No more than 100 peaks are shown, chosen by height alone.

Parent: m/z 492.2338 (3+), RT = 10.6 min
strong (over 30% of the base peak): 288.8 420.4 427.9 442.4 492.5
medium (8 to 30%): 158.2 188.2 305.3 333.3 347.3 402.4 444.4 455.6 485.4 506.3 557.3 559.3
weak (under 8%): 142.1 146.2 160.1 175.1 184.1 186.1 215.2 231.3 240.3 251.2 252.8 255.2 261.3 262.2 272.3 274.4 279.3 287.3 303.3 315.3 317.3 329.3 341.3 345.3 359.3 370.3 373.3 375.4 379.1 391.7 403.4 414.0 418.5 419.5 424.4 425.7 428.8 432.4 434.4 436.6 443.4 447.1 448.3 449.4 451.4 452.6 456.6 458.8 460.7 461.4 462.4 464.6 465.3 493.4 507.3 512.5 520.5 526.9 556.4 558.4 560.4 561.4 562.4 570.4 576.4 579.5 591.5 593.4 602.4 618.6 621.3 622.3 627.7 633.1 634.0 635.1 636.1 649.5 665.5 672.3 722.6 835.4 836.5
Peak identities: 175.1 [y1+ +R] | 272.3 [y2+ +P] | 359.3 [y3+ +S] | 506.3 [y4+ +M(ox)] | 621.3 [y5+ +D] | 461.4 [b1+ +(itraq8)-R] | 231.3 [b1++] | 576.4 [b2+ +D] | 288.8 [b2++] | 427.9 [b4++ +YD] | 485.4 [b5++ +D] | 158.2 [y1-NH3+] | 255.2 [y2-NH3+] | 507.3 [y4+ M+1] | 622.3 [y5+ M+1]
Interpretation: (itraq8)-RDYDDM(ox)SPR
Reliability: 99%
Elemental formula: C53[13C]7H95N18[15N]O22S; Bond coverage: 7 of 8; Neutral mass: 1473.680 Da

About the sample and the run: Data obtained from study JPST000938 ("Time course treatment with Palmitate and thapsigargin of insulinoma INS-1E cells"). Species sampled: Rattus rattus. Recorded for this sample: material: INS-1E insulinoma cells; strain: INS-1E. The peptides come from proteins digested with trypsin. Fragmentation by CID; spectra measured on LTQ Orbitrap Velos. Expect fragment mass errors of up to 0.5 m/z.